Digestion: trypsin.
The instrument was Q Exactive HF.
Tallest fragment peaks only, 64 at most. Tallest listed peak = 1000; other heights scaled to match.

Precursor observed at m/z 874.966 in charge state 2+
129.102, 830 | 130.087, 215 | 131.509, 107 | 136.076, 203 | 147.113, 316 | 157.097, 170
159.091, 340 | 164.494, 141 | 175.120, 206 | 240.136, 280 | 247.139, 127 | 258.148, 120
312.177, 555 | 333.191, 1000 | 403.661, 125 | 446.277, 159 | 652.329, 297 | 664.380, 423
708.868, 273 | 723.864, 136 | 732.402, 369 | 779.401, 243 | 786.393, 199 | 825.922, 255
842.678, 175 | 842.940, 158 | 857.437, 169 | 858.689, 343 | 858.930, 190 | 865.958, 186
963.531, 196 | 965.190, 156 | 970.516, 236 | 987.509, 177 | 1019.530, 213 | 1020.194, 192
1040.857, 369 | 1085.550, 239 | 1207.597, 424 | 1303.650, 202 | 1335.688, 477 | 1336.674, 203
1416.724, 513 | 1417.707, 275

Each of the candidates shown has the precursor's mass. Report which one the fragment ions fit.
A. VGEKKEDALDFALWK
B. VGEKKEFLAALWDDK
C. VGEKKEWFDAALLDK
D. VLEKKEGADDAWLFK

Answer: A (VGEKKEDALDFALWK). Matched ions (b and y): 18 for A, 5 for B, 6 for C and 5 for D.

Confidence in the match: firm
Peak identities:
a2	129.102
y1-17	130.087
y1	147.113
b2	157.097
immonium W	159.091
a3	258.148
y2	333.191
y3	446.277
b12^2	652.329
y5	664.380
b13^2	708.868
y12^2	732.402
y6	779.401
b7	786.393
b8	857.437
precursor-18^2	865.958
y8	963.531
b9	970.516
b10	1085.550
y10	1207.597
b12	1303.650
y11	1335.688
b13	1416.724